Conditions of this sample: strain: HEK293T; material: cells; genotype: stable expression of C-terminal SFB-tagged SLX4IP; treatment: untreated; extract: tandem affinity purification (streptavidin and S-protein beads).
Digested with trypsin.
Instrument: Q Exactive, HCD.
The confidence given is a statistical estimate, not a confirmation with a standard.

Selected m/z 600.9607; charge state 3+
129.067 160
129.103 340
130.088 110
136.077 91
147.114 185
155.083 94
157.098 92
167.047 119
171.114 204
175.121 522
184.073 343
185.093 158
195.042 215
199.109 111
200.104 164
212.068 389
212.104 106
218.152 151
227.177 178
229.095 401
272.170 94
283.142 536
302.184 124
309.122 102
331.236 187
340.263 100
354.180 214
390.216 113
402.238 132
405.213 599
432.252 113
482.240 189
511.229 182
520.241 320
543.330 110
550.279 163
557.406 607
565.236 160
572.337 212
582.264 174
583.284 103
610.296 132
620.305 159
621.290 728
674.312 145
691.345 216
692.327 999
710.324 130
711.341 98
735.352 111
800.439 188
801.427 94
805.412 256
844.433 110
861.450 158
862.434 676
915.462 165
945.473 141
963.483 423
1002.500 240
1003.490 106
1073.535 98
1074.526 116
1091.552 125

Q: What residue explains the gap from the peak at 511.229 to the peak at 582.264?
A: The match is alanine (A): gap 71.035, residue mass 71.037.

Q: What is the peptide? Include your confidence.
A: {"NNPGQAQQTGLATN[+0.9840]TER": "99%"}

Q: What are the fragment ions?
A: 155.083 = internal PG, 171.114 = internal GL, 175.121 = y(1), 200.104 = internal QA, 212.068 = b(2)-NH3, 212.104 = internal NP, 229.095 = b(2), 283.142 = internal PGQ, 309.122 = b(3)-NH3, 354.180 = internal PGQA, 405.213 = y(3), 482.240 = y(9)++, 511.229 = b(5), 520.241 = y(4), 565.236 = b(6)-NH3, 582.264 = b(6), 610.296 = internal PGQAQQ, 621.290 = y(5), 674.312 = y(6)-H2O, 692.327 = y(6), 710.324 = b(7), 805.412 = y(7), 862.434 = y(8), 945.473 = y(9)-H2O, 963.483 = y(9), 1073.535 = y(10)-H2O, 1091.552 = y(10)

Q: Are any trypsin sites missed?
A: No, none.

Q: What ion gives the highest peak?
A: The annotation at m/z 692.327 is y(6), which stands for the last 6 residues (ATNTER), charge 1+.

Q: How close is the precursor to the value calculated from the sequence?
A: Using the theoretical m/z of 600.9539, one obtains an error of +11.3 ppm.

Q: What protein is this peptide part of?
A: Protein SLX4IP (SLX4IP, Q5VYV7), residues 373 to 389.